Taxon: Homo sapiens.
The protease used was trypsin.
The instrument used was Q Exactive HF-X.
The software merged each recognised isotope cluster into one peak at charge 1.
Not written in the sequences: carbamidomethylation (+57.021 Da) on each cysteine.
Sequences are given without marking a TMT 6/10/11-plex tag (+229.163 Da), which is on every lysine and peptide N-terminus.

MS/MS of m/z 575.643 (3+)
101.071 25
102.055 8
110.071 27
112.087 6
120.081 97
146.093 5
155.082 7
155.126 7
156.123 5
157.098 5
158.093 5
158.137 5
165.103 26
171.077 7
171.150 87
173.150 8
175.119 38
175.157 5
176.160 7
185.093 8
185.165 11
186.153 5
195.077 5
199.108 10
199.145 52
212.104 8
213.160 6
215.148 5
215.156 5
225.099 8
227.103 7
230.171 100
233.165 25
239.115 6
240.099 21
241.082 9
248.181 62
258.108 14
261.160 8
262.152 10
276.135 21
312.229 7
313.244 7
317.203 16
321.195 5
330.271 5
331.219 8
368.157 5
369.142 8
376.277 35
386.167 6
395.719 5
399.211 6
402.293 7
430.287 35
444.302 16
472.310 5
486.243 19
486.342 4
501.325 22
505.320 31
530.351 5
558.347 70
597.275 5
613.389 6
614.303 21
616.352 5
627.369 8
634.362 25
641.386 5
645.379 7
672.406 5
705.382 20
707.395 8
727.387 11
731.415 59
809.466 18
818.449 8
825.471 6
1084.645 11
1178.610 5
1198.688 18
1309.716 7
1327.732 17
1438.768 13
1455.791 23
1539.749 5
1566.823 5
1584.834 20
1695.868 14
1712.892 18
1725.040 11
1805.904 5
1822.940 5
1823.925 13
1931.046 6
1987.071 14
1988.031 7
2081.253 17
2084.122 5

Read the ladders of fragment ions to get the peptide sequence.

The precursor's neutral mass is 1723.907 Da, given m/z 575.643 and charge 3+.

Starting from water plus a proton (19.018), the y series reads from the C-terminus:
y1 376.277: +357.259 = K(+229.16)
y2 505.320: +129.043 = E
y3 634.362: +129.042 = E
y4 731.415: +97.053 = P
y5 818.449: +87.034 = S
Subtracting the last y ion from MH+: 906.47 = a gap that this step does not resolve

Series: b; read from: N-terminus; start: a proton (1.007):
b1 331.219: +330.212 = T with the terminal +229.16
b2 444.302: +113.083 = L/I
b3 558.347: +114.045 = N
b4 705.382: +147.035 = M(+15.99)

b 705.382 plus y 818.449 differs from the neutral mass plus two protons by 202.09 = a gap consistent with A + M, or T + T

What the steps support is TLNM[Oxidation]{202.09}SPEEK; they leave the rest open. Any L could be I.

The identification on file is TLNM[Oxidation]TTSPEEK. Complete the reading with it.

202.09: TT, 202.095 by calculation
Its calculated mass is 1723.907 Da, and the precursor gives 1723.907.

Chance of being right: 99%
Fragment matches: 230.171 = whole tag, 558.347 = b3, 731.415 = y4, 376.277 = y1, 505.320 = y2, 634.362 = y3, 705.382 = b4, 444.302 = b2, 818.449 = y5, 331.219 = b1, 102.055 = E immonium, 616.352 = y3-H2O, 641.386 = b4-CH4SO, 530.351 = a3